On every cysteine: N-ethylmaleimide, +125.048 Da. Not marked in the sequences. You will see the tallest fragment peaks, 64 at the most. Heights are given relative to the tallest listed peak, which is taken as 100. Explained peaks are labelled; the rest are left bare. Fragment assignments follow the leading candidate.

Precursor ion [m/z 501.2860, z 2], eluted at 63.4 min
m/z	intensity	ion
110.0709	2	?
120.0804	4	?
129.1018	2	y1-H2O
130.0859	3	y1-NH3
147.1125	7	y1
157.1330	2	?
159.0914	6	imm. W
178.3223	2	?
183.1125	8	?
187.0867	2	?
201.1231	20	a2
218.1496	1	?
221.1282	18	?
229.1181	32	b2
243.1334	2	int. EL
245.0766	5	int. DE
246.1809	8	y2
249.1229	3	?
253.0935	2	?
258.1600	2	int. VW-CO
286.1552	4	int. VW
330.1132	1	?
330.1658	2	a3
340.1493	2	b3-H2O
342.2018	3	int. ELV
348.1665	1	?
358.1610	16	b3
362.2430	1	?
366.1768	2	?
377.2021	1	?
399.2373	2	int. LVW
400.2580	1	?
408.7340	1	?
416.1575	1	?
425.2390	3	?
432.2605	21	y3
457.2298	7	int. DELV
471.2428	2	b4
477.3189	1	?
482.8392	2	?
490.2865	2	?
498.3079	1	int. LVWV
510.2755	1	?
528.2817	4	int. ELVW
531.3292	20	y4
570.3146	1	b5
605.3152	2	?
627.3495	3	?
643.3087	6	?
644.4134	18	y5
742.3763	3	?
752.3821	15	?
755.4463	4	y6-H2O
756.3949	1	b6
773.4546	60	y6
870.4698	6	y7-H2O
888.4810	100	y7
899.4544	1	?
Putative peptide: IDELVWVK
Posterior probability: 99%
Lower-ranked matches: none found
Modifications: none | Elemental formula: C48H76N10O13 | Precursor error: -1.9 ppm | Share of listed intensity explained: 80% | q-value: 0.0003 | Measured neutral mass: 1000.557 Da | Residues whose order the peaks leave open: none

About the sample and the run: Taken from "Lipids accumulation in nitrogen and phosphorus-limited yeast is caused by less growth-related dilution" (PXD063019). Species listed for the study: Yarrowia lipolytica and Rhodotorula toruloides. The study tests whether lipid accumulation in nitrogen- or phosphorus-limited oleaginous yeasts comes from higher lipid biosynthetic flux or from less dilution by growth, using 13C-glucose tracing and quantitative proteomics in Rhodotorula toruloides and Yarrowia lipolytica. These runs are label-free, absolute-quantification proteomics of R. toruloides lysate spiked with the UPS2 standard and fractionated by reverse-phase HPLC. Conditions of this sample: strain: IFO0880; material: cells; method: label-free data-dependent acquisition, Orbitrap Fusion Lumos. Proteins were subjected to digestion with trypsin. Fragmentation method: HCD.